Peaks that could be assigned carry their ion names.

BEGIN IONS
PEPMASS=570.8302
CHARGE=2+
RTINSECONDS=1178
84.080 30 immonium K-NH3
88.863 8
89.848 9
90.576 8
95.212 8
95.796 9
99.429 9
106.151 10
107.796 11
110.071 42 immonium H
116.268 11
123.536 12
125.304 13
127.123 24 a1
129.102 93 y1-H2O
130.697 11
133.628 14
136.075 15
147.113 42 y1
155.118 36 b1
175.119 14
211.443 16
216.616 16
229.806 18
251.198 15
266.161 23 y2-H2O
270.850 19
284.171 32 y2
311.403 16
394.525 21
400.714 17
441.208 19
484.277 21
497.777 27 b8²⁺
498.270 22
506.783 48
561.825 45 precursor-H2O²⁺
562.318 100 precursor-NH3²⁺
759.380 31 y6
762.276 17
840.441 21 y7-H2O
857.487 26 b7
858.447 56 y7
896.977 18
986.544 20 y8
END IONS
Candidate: [Delta:H(2)C(2)]-KKVEQFAHK, 80%
Measured neutral mass: 1139.646 Da

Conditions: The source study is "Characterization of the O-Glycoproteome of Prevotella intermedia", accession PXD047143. Origin (species): Prevotella intermedia ATCC 25611 = DSM 20706. Sample conditions: strain: ATCC 25611. Enzymatic digestion was performed using trypsin. Acquired on Orbitrap Fusion Lumos.